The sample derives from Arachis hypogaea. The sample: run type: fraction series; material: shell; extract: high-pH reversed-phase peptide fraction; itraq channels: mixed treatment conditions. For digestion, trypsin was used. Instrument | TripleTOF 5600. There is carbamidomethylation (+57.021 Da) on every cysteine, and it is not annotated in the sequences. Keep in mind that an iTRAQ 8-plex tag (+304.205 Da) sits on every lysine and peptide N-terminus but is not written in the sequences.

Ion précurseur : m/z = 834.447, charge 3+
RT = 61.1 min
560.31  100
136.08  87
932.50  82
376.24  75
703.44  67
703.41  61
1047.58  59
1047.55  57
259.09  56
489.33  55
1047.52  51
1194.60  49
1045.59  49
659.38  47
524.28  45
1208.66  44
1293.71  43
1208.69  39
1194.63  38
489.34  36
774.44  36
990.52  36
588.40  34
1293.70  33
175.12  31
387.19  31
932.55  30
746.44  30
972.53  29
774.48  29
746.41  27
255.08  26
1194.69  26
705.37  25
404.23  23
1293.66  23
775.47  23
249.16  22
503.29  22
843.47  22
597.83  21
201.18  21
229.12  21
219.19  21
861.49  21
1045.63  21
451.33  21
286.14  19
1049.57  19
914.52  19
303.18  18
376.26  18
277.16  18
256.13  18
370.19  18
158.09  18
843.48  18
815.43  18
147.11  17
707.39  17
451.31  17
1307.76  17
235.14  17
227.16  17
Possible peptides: {"AIVDASEGFVYLVSSVGVTGAR": "almost certain"}
Chemical formula: C105[13C]7H181N28[15N]O35; Monoisotopic mass: 2500.3480 Da; Share of listed intensity explained: 51%; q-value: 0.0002; Neutral mass: 2500.319 Da; Order not fixed by the main ion series: A5-S6, V13-S14, G20-A21
Labelled peaks: 175.12 y1, 303.18 y3, 404.23 y4, 503.29 y5, 560.31 y6, 659.38 y7, 746.41 y8, 932.50 y10, 1045.59 y11, 1208.66 y12, 376.24 b1, 489.33 b2, 588.40 b3, 703.44 b4, 861.49 b6, 990.52 b7, 1047.55 b8, 1194.63 b9, 1293.70 b10, 158.09 y1-NH3, 229.12 y2-NH3, 387.19 y4-NH3, 815.43 y9-H2O, 914.52 y10-H2O, 843.48 b6-H2O, 972.53 b7-H2O, 136.08 immonium Y